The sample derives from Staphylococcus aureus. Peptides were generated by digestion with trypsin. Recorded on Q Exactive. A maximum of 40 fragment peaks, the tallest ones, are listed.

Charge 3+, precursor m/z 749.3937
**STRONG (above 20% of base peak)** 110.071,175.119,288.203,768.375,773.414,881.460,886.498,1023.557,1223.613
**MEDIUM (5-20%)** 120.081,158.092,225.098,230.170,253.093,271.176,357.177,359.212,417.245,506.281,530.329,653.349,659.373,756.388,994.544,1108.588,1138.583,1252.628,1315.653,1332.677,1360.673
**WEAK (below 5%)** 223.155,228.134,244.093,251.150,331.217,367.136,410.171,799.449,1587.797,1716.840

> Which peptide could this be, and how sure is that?
* (+229.16)-EFFDLLNDHLNEIEIR: 99%

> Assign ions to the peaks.
110.071 imm(H), 120.081 imm(F), 158.092 y1-NH3, 175.119 y1, 223.155 internal HL-CO, 225.098 internal DH-CO, 228.134 internal LN, 230.170 cleaved tag, 244.093 internal NE, 251.150 internal HL, 253.093 internal DH, 271.176 y2-NH3, 288.203 y2, 331.217 a1, 357.177 internal LNE, 359.212 b1, 367.136 internal NDH, 410.171 internal FFD, 417.245 y3, 506.281 b2, 530.329 y4, 653.349 b3, 659.373 y5, 756.388 y6-NH3, 768.375 b4, 773.414 y6, 881.460 b5, 886.498 y7, 994.544 b6, 1023.557 y8, 1108.588 b7, 1138.583 y9, 1223.613 b8, 1252.628 y10, 1332.677 a9, 1360.673 b9, 1587.797 b11, 1716.840 b12

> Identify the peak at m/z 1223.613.
m/z 1223.613: b8, the first 8 residues (EFFDLLND), charge 1+.

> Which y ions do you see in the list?
y1, y2, y3, y4, y5, y6, y7, y8, y9 and y10.

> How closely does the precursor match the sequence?
Theoretical m/z 749.3933; mass error +0.5 ppm.

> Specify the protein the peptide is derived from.
TIGR04141 family sporadically distributed protein (GO814_02920, A0A5P6T026), residues 375 to 390; the same sequence is also encoded elsewhere (other genes: 8).